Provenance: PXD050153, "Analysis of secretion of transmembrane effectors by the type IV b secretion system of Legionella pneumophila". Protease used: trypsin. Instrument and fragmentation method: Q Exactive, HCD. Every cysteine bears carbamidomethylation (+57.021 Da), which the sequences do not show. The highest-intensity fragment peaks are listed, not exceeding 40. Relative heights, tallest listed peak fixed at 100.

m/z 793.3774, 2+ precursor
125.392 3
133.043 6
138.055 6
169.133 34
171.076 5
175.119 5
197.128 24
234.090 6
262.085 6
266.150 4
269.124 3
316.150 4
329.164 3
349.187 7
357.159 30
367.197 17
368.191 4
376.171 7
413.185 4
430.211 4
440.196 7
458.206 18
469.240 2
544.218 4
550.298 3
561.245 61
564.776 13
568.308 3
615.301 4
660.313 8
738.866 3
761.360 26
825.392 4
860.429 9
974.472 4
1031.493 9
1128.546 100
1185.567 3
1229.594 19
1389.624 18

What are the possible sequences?
PVCTPGNVTVPCER, probability 0.99

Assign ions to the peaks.
133.04  imm(C(cam))
169.13  a2
175.12  y1
197.13  b2
234.09  int(CT-CO)
262.09  int(CT)
269.12  int(PGN)
329.16  a3
357.16  b3
368.19  int(PGNV)
430.21  a4
440.20  b4-H2O
458.21  b4
469.24  int(PGNVT)
544.22  y4-NH3
561.25  y4
564.78  y10++
568.31  int(PGNVTV)
615.30  y11++
660.31  y5
761.36  y6
825.39  b8
860.43  y7
974.47  y8
1031.49  y9
1128.55  y10
1229.59  y11
1389.62  y12